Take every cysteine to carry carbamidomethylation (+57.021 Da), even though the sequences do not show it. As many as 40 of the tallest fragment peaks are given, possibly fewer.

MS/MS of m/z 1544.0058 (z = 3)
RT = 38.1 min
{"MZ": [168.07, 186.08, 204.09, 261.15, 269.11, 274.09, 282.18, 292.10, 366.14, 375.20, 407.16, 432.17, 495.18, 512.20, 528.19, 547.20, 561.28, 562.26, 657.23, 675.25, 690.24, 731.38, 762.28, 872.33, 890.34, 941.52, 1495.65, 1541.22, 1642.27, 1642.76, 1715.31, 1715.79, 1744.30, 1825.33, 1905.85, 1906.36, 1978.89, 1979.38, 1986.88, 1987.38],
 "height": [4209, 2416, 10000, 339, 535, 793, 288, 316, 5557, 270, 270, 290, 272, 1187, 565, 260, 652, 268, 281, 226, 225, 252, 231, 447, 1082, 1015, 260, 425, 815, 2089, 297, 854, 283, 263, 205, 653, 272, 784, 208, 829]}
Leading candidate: MHYDQSQPPYYNVTAMNVPIAVWNGGK, glycosylated (about 1550 Da of glycan, composition uncertain) (high, 90%)
Neutral mass: 4628.996 Da
Ions assigned:
| m/z | ion |
|---|---|
| 261.15 | y3 |
| 375.20 | y4 |
| 561.28 | y5 |
| 731.38 | y7 |
| 941.52 | y9 |
| 269.11 | b2 |
| 432.17 | b3 |
| 547.20 | b4 |
| 675.25 | b5 |
| 762.28 | b6 |
| 890.34 | b7 |
| 872.33 | b7-H2O |
| 168.07 | HexNAc-2H2O |
| 186.08 | HexNAc-H2O |
| 204.09 | HexNAc |
| 366.14 | HexHexNAc |
| 512.20 | HexHexNAcFuc |
| 528.19 | Hex2HexNAc |
| 1642.27 | Y1^2+ |
| 1905.85 | Y4^2+ |
| 1986.88 | Y5^2+ |
| 282.18 | internal-PIA |
| 1642.76 | Y1^2+ isotope |
| 1906.36 | Y4^2+ isotope |
| 1987.38 | Y5^2+ isotope |

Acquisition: Cleavage enzyme: trypsin. Fragmentation: HCD.